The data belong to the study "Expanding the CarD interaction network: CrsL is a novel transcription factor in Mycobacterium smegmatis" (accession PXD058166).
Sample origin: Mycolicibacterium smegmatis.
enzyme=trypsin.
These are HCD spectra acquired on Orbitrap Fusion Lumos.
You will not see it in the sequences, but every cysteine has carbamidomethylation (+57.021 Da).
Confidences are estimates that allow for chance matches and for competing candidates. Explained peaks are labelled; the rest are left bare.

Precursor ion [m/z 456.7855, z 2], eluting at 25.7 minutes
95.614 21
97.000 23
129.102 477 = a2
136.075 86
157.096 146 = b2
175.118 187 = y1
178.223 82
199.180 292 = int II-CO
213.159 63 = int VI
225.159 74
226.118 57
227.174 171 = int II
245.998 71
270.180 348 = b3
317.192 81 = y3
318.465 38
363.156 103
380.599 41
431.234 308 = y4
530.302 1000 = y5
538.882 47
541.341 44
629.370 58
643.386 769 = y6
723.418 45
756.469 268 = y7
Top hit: GVIIVNAAR
Certainty: secure, 99%
Alternative assignments: none in contention
Molecular formula: C40H73N13O11
Calculated monoisotopic mass: 911.5553 Da
Mass error: +1.3 ppm
Bond coverage: 6 of 8
Protein: D-3-phosphoglycerate dehydrogenase (serA, I7FJ29)
Protein's organism: Mycolicibacterium smegmatis
Observed mass: 911.556 Da